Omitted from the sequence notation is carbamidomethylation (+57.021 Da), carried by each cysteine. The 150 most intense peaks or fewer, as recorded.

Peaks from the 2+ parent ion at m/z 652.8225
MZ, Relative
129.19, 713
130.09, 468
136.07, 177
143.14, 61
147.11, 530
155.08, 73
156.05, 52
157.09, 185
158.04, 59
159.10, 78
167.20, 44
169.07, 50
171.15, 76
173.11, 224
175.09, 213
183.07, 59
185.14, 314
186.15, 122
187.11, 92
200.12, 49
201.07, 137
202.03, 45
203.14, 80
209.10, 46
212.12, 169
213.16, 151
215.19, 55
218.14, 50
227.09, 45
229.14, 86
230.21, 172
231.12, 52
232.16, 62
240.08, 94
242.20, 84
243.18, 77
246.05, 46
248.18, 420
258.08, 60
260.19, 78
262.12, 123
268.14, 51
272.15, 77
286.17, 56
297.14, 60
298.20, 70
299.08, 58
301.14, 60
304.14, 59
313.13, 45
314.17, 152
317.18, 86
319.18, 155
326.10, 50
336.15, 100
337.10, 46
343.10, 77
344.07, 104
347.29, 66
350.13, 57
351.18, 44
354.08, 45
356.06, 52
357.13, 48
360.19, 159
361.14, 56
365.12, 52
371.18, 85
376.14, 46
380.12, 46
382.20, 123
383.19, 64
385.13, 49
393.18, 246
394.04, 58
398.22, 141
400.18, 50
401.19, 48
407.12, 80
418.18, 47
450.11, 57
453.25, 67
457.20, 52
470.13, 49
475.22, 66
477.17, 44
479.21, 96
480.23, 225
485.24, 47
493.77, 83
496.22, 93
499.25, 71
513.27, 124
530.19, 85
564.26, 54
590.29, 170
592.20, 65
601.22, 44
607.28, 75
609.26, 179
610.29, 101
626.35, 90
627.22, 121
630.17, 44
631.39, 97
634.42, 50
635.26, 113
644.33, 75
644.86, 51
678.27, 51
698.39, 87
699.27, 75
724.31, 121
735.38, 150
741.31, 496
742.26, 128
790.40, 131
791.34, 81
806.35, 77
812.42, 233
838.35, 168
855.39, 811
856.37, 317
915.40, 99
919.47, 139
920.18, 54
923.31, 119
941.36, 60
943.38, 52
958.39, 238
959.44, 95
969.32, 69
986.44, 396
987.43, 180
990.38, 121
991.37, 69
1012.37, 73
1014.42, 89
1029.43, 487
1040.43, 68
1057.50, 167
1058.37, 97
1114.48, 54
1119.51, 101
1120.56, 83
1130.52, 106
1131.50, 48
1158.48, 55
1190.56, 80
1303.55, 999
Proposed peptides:
1. [Carbamyl]-ANQRLDNMATK | low, 50%
Measured neutral mass: 1303.630 Da
Assignments:
y1-H2O 129.19
y1 147.11
a2 201.07
b2-NH3 212.12
b2 229.14
y2 248.18
y3-H2O 301.14
y3 319.18
a4 485.24
b4-NH3 496.22
b4 513.27
y5 564.26
b5-NH3 609.26
b5 626.35
b6-NH3 724.31
b6 741.31
b6 isotope 742.26
b7-NH3 838.35
b7 855.39
b7 isotope 856.37
b8-NH3 969.32
b8 986.44
b8 isotope 987.43
b9-NH3 1040.43
b9 1057.50
b9 isotope 1058.37
a10 1130.52
b10 1158.48
y10 1190.56

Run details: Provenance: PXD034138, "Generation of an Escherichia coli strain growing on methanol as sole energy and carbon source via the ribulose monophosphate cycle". organism=Escherichia coli. The study compares the proteome of an ancestral methanol-dependent Escherichia coli strain (BW25113 ΔfrmA ΔtpiA expressing mdh, hps and phi) grown on methanol plus pyruvate with that of an evolved synthetic methylotroph grown on methanol alone. Five biological replicate cultures per strain were harvested at mid-exponential phase and analysed by label-free proteomics. Experimental condition: material: cells. For digestion, trypsin was used. The mass spectrometer used for acquisition was Orbitrap Fusion Lumos. Expect fragment mass errors of up to 0.5 m/z.